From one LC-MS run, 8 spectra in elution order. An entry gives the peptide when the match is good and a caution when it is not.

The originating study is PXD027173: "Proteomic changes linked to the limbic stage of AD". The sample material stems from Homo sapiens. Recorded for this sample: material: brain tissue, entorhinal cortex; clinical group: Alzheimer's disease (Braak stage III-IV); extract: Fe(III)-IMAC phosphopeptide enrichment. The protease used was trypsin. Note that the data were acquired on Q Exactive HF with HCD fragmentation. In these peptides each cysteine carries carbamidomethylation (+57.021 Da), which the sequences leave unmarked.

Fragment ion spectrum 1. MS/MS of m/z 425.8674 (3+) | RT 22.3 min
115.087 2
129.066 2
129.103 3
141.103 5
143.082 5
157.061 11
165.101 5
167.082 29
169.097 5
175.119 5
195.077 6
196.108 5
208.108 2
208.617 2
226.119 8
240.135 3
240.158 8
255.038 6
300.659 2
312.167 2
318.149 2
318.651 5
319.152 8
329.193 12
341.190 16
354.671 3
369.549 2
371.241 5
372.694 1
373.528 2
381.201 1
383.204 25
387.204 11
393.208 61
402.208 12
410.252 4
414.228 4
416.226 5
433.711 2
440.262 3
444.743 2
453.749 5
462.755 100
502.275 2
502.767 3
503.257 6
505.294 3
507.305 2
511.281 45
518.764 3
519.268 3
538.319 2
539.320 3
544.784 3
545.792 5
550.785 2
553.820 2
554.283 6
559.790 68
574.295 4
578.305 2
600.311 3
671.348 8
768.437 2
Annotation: int(AP-CO) (141.103), b2-H3PO4 (157.061), y3²⁺ (165.101), int(AP) (169.097), y1 (175.119), y4²⁺ (208.617), b2 (255.038), y6²⁺ (300.659), y3-NH3 (312.167), y3 (329.193), y10³⁺ (341.190), precursor-H3PO4³⁺ (393.208), y8²⁺ (414.228), y4 (416.226), y9-H2O²⁺ (453.749), y9²⁺ (462.755), y10-H2O²⁺ (502.275), y10-NH3²⁺ (502.767), y5 (503.257), y10²⁺ (511.281), y11-H3PO4²⁺ (545.792), b6-H3PO4 (578.305), y6 (600.311), y7 (671.348)
Peptide: SS[+79.9663]PPRAPSSPGR
Probability: 0.95
Could also be: nothing close
Taxon: Homo sapiens
Neutral mass: 1274.580 Da

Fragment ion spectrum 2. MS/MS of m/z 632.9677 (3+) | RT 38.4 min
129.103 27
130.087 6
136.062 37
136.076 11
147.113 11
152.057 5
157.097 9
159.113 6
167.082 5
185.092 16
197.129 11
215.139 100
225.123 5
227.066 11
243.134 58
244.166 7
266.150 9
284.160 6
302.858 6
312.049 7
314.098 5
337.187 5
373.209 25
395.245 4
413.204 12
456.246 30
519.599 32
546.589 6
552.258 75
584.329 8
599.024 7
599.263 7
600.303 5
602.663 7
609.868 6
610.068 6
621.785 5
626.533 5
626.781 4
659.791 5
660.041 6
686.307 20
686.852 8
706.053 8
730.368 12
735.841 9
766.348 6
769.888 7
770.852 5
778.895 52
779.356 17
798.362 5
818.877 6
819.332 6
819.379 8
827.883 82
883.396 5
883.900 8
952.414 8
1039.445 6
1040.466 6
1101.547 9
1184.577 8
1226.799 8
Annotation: y1-H2O (129.103), y1-NH3 (130.087), y1 (147.113), int(PS-CO) (157.097), int(PS-H2O) (167.082), int(PS) (185.092), a2 (215.139), b2-H2O (225.123), b2 (243.134), int(PSV-H2O) (266.150), int(PSV) (284.160), y3 (373.209), int(EPSV) (413.204), y4-H3PO4 (456.246), y14³⁺ (552.258), precursor-H3PO4³⁺ (600.303), y10²⁺ (621.785), y11²⁺ (686.307), y12-H3PO4²⁺ (686.852), y13-H3PO4²⁺ (730.368), y12²⁺ (735.841), y14-H3PO4²⁺ (778.895), y13²⁺ (779.356), y14-H2O²⁺ (818.877), y14-H2O²⁺ M+1 (819.379), y14²⁺ (827.883), y15-H2O²⁺ (883.396), y15-H2O²⁺ M+1 (883.900), y8 (1040.466)
Peptide: IEPSVETTTQEKT[+79.9663]PEK
Probability: 0.98
Could also be: nothing close
Taxon: Homo sapiens
Neutral mass: 1895.881 Da

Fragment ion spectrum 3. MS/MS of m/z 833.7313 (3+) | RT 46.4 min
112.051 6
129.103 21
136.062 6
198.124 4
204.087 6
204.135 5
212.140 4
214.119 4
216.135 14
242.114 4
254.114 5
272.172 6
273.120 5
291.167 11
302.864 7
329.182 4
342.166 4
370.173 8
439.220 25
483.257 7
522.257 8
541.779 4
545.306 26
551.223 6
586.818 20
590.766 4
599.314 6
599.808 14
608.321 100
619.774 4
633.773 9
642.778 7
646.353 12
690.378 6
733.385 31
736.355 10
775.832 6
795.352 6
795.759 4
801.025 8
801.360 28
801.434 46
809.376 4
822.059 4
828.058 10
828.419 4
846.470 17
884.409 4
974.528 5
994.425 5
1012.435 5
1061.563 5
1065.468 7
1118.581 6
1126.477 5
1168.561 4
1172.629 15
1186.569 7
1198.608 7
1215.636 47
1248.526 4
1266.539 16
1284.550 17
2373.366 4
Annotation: y1-H2O (129.103), b2-H2O (198.124), y2 (204.135), int(VN) (214.119), b2 (216.135), int(PGS) (242.114), int(NGT) (273.120), y3 (291.167), int(NGTP) (370.173), b5 (551.223), y12-H2O²⁺ (599.314), y12-NH3²⁺ (599.808), y12²⁺ (608.321), b13-H2O²⁺ (633.773), b13²⁺ (642.778), precursor-NH3³⁺ (828.058), y17-H2O²⁺ (828.419), y9 (974.528), b10-H2O (994.425), b10 (1012.435), y10 (1061.563), y11 (1118.581), b11 (1126.477), b13-H3PO4 (1186.569), y12-NH3 (1198.608), y12 (1215.636), b13-H2O (1266.539), b13 (1284.550)
Peptide: SKS[+79.9663]PASTSSVNGTPGSQ[+0.9840]LSTPRSGK
Probability: 0.90
Could also be: nothing close
Taxon: Homo sapiens
Neutral mass: 2498.172 Da

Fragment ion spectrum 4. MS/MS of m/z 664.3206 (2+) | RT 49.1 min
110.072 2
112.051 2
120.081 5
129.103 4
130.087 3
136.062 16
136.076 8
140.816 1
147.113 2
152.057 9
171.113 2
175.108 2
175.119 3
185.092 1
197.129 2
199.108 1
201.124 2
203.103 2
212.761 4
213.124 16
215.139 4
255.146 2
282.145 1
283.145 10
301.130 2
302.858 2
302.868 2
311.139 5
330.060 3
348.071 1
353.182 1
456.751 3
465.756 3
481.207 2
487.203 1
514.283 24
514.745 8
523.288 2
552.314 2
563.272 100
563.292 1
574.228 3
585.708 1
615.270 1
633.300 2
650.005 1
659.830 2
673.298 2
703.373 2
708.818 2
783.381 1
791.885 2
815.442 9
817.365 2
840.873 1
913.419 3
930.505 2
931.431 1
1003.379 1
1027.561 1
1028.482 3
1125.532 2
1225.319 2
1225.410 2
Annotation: int(TP-CO) (171.113), a2 (175.108), b2-H2O (185.092), int(TP) (199.108), b2 (203.103), y2 (213.124), b3-H2O (282.145), b9-H2O²⁺ (465.756), y10-H3PO4²⁺ (514.283), y9²⁺ (514.745), int(PPTQK) (552.314), y10²⁺ (563.272), y5 (574.228), y8-H2O (913.419), b9-H2O (930.505), y8 (931.431), y10-H3PO4 (1027.561), y9 (1028.482), y10 (1125.532)
Peptide: TTPPTQKPPS[+79.9663]PP
Probability: 0.85
Could also be: nothing close
Taxon: Homo sapiens
Neutral mass: 1326.627 Da

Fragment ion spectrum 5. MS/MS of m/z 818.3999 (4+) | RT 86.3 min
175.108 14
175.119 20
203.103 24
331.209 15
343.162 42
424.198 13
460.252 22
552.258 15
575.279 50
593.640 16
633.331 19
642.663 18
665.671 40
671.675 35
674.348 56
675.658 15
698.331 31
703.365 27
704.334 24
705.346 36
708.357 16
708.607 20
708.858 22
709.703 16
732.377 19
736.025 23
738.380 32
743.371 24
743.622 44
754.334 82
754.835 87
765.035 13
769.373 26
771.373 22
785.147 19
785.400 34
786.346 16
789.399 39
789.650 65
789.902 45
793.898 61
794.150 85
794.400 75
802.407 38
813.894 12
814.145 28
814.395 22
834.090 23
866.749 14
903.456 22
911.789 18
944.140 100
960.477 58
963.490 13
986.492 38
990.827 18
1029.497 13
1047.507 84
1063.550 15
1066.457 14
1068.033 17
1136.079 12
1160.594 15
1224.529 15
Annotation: y1 (175.119), y3 (331.209), int(QVD) (343.162), y4 (460.252), y5 (575.279), y6 (674.348), b19³⁺ (704.334), b8-H3PO4 (789.399), precursor-H3PO4⁴⁺ (793.898), precursor-H3PO4⁴⁺ M+1 (794.150), precursor-H3PO4⁴⁺ M+2 (794.400), y7 (802.407), precursor-H2O⁴⁺ (813.894), precursor-NH3⁴⁺ (814.145), precursor-NH3⁴⁺ M+1 (814.395), y8 (903.456), y9 (960.477), b18-H3PO4²⁺ (963.490), y10-H2O (1029.497), y10 (1047.507), b20-H3PO4²⁺ (1063.550), y11 (1160.594)
Peptide: GSPT[+79.9663]RPNPPVRN[+0.9840]LHQSGFSLSGTQVDEGVR
Probability: 0.50
Could also be: GSPT[+79.9663]RPNPPVRNLHQ[+0.9840]SGFSLSGTQVDEGVR, 0.15; GS[+79.9663]PTRPNPPVRNLHQSGFSLSGTQVDEGVR selected as M+1, 0.15; GSPT[+79.9663]RPN[+0.9840]PPVRNLHQSGFSLSGTQVDEGVR, 0.05
Taxon: Homo sapiens
Neutral mass: 3269.570 Da

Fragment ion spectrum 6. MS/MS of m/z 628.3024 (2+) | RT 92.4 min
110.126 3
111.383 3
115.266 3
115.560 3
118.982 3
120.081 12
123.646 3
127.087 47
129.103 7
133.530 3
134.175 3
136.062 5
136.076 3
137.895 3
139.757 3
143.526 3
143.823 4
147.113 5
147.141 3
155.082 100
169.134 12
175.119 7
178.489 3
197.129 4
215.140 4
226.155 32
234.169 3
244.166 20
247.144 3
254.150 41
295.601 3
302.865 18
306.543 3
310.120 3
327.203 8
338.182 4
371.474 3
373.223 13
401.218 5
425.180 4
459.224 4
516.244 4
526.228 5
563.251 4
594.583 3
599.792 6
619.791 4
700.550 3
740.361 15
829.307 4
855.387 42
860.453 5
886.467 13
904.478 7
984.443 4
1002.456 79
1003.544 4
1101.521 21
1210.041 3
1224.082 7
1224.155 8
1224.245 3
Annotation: immonium F (120.081), a2 (127.087), y1-H2O (129.103), y1 (147.113), b2 (155.082), int(PV-CO) (169.134), int(PV) (197.129), int(LT) (215.140), a3 (226.155), y2 (244.166), int(VF) (247.144), b3 (254.150), y3-H3PO4 (327.203), a4 (373.223), b4 (401.218), y3 (425.180), int(PVFD) (459.224), b5 (516.244), y4 (526.228), y10²⁺ (599.792), precursor-NH3²⁺ (619.791), y6 (740.361), y7 (855.387), y8-H3PO4 (904.478), y8-H2O (984.443), y8 (1002.456), y9-H3PO4 (1003.544), y9 (1101.521)
Peptide: GPVFDLTTT[+79.9663]PK
Probability: 0.98
Could also be: nothing close
Taxon: Homo sapiens
Neutral mass: 1254.590 Da

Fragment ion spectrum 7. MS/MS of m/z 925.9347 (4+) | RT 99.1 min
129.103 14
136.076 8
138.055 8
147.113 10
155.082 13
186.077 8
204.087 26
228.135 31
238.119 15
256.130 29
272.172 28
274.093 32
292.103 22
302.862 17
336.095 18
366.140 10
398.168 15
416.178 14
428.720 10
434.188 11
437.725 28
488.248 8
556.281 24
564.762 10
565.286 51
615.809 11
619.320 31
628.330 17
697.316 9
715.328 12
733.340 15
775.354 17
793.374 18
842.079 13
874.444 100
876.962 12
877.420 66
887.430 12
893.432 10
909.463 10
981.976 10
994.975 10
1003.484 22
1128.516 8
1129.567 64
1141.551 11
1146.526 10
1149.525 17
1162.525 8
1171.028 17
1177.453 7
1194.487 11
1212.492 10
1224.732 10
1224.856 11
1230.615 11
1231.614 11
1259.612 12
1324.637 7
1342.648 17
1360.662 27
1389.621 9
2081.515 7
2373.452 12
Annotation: immonium Y (136.076), int(PG) (155.082), int(TPG-H2O) (238.119), int(TPG) (256.130), y2 (272.172), int(PGT[+79.9663]) (336.095), b5-H2O (416.178), y8-H2O²⁺ (428.720), b5 (434.188), y8²⁺ (437.725), y9²⁺ (488.248), y11-H2O²⁺ (556.281), y11²⁺ (565.286), y12²⁺ (615.809), y5 (619.320), b8-H2O (715.328), b8 (733.340), y8 (874.444), b13-H2O (1128.516), y11 (1129.567), b13 (1146.526), y12 (1230.615), a14 (1231.614), b14 (1259.612), b15-H2O (1342.648), b15 (1360.662)
Peptide: SGTSTPTTPGSTAITPGT[+79.9663]PPSYSSRTPGTPGTPSYPR selected as M+1
Probability: 0.50
Could also be: SGTSTPTTPGSTAITPGTPPS[+79.9663]YSSRTPGTPGTPSYPR selected as M+1, 0.15; SGTSTPTTPGSTAITPGTPPSYS[+79.9663]SRTPGTPGTPSYPR selected as M+1, 0.10; SGTSTPTTPGSTAITPGTPPSYSS[+79.9663]RTPGTPGTPSYPR selected as M+1, 0.05
Positional isomers that this scan does not fully resolve.
Taxon: Homo sapiens
Neutral mass: 3699.710 Da (M+1 peak)

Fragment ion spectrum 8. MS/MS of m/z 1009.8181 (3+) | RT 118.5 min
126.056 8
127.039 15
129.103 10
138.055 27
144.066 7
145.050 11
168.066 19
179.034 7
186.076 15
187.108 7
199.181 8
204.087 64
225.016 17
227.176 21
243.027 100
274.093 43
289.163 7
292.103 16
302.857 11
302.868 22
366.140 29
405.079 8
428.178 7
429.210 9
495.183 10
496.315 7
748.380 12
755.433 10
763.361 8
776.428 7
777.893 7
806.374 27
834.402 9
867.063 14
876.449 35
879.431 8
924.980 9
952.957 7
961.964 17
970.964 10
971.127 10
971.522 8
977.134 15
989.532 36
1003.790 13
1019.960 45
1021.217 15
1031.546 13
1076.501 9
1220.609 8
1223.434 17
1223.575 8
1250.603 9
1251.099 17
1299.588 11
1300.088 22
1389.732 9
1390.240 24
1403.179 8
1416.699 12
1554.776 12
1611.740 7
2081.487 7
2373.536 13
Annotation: y2 (289.163), int(PN[+0.9840]GGT) (428.178), b15-H2O²⁺ (748.380), b7 (763.361), y7 (776.428), y16²⁺ (806.374), b8 (876.449), y21-H3PO4²⁺ (970.964), b9-H2O (971.522), b9 (989.532), y21²⁺ (1019.960), y10 (1031.546), y22²⁺ (1076.501), b14 (1416.699), y16 (1611.740)
Peptide: SFGDKDLILPN[+0.9840]GGTPAGT[+79.9663]SSPASSSSLLNR
Probability: 0.60
Could also be: nothing close
Neutral mass: 3026.432 Da